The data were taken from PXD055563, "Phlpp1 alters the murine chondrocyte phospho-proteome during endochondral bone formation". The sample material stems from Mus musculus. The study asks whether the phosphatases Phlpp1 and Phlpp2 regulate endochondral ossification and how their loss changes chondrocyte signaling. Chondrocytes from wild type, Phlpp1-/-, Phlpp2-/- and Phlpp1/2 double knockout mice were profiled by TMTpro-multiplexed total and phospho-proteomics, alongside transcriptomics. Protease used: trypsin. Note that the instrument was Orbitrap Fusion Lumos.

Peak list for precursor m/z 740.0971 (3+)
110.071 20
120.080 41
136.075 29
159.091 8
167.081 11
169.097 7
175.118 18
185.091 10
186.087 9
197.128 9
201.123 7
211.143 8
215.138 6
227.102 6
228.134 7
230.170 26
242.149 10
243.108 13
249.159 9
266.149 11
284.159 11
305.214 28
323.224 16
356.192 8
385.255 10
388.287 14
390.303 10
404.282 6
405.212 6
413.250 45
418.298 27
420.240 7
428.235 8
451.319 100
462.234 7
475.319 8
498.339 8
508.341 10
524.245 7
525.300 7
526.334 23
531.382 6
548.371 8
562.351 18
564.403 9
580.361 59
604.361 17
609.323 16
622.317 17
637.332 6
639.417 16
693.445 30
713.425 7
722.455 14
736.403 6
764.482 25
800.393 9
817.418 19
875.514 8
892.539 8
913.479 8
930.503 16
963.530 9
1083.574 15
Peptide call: LYQGINQLPSVIQALEK(tmtpro)
Confidence: confident, 99%
Lower-ranked matches: nothing close
Mass error: +0.1 ppm
Explained intensity: 43%
Backbone bonds with an ion: 9 of 16
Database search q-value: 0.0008
Protein match: DNA mismatch repair protein Msh2 (Msh2, P43247)
Taxon: Mus musculus
Order taken from the database: L1-Q3, I5-Q7, P9-I12
Ion assignments:
110.071 20 unassigned
120.080 41 unassigned
136.075 29 imm. Y
159.091 8 unassigned
167.081 11 unassigned
169.097 7 unassigned
175.118 18 unassigned
185.091 10 unassigned
186.087 9 unassigned
197.128 9 unassigned
201.123 7 unassigned
211.143 8 unassigned
215.138 6 unassigned
227.102 6 unassigned
228.134 7 unassigned
230.170 26 unassigned
242.149 10 unassigned
243.108 13 unassigned
249.159 9 a2
266.149 11 PSV-H2O internal
284.159 11 PSV internal
305.214 28 tag ion
323.224 16 unassigned
356.192 8 INQ internal
385.255 10 unassigned
388.287 14 unassigned
390.303 10 unassigned
404.282 6 unassigned
405.212 6 b3
413.250 45 unassigned
418.298 27 unassigned
420.240 7 unassigned
428.235 8 unassigned
451.319 100 y1
462.234 7 b4
475.319 8 unassigned
498.339 8 unassigned
508.341 10 unassigned
524.245 7 unassigned
525.300 7 PSVIQ internal
526.334 23 unassigned
531.382 6 unassigned
548.371 8 unassigned
562.351 18 y2-H2O
564.403 9 unassigned
580.361 59 y2
604.361 17 unassigned
609.323 16 unassigned
622.317 17 unassigned
637.332 6 unassigned
639.417 16 unassigned
693.445 30 y3
713.425 7 unassigned
722.455 14 unassigned
736.403 6 unassigned
764.482 25 y4
800.393 9 b7-NH3
817.418 19 b7
875.514 8 y5-NH3
892.539 8 y5
913.479 8 b8-NH3
930.503 16 b8
963.530 9 unassigned
1083.574 15 unassigned